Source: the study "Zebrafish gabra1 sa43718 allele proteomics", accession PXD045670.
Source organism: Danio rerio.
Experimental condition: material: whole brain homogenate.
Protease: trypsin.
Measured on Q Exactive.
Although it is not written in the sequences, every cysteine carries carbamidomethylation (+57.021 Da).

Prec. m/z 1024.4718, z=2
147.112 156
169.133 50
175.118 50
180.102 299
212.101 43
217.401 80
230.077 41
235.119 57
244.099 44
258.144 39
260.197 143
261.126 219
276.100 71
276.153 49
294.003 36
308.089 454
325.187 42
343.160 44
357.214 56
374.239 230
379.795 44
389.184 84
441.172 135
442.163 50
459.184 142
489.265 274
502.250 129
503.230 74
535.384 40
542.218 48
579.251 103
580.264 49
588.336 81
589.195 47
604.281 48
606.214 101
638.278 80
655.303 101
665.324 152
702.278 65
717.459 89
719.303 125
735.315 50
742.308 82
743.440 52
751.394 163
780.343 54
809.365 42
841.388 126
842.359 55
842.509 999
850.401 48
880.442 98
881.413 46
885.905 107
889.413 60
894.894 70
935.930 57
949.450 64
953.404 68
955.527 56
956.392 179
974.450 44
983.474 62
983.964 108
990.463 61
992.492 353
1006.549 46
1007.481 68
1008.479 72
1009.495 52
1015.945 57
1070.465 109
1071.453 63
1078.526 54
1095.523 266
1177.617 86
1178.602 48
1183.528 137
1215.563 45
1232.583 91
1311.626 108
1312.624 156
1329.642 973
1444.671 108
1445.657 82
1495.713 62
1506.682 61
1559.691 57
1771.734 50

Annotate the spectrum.
147.112 y1 +K
260.197 y2 +L
374.239 y3 +N
489.265 y4 +D
588.336 y5 +V
751.394 y6 +Y
880.442 y7 +E
1095.523 y9 +SQ
1232.583 y10 +H
1329.642 y11 +P
665.324 y11^2+
1444.671 y12 +D
261.126 b2 +IM[Oxidation]
389.184 b3 +Q
503.230 b4 +N
604.281 b5 +T
719.303 b6 +D
953.404 b8 +PH
1559.691 b13
780.343 b13^2+
357.214 y3-17
1215.563 y10-17
1311.626 y11-18
1312.624 y11-17
885.905 y15-17^2+
325.187 b3-64
655.303 b6-64
702.278 b6-17
889.413 b8-64
1771.734 b15-17
230.077 internal-DN
235.119 internal-PH
276.100 internal-M[Oxidation]Q
343.160 internal-DNL
459.184 internal-QNTD
579.251 internal-PHSQE

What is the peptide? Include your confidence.
* IM[Oxidation]QNTDPHSQEYVDNLK: 99%

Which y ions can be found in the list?
y1, y2, y3, y4, y5, y6, y7, y9, y10, y11 and y12.

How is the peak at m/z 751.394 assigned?
The ion observed at m/z 751.394 is y6. It represents the last 6 residues (YVDNLK), charge 1+.

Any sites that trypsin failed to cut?
Zero.